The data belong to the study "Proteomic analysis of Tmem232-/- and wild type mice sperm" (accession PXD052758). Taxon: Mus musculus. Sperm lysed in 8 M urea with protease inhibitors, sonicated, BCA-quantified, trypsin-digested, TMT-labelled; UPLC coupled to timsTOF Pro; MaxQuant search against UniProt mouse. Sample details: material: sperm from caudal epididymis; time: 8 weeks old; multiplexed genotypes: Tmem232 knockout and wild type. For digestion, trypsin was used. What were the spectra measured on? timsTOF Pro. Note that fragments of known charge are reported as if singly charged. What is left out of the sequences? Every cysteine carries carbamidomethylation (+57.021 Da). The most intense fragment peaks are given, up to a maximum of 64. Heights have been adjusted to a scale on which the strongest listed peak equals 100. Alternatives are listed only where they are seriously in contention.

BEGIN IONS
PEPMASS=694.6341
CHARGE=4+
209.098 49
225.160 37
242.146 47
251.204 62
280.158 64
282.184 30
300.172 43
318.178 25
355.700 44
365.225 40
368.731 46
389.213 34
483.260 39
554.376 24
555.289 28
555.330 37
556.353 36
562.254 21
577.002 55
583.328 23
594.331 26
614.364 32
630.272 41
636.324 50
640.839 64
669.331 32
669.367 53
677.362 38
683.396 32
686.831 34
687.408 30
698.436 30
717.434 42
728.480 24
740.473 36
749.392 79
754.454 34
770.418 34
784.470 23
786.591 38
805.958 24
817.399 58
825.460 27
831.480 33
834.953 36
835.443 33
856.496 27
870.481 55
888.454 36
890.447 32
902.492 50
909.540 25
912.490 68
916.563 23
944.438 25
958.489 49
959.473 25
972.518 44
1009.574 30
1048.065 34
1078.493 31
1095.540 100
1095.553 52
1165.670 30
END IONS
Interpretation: APSLWKGLVGVGLFALAHAAFSAAQHR
Match probability: 90%
Mods: none
Theoretical neutral mass: 2774.5133 Da
Error: -2.2 ppm
Backbone bonds with an ion: 9 of 26
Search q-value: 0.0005
Taxon: Mus musculus
Neutral mass: 2774.507 Da
Residues whose order the peaks leave open: A1-W5, G7-V9, V11-G12, F14-A17, A19-F21, S22-R27
Interpreted peaks:
y10+: 1095.540
y14++: 749.392
y18++: 912.490
y9+: 958.489
b6+: 683.396
y6+: 669.331
b10+: 1009.574
b12+: 1165.670
b5+: 555.289
b18++: 909.540
b12++: 583.328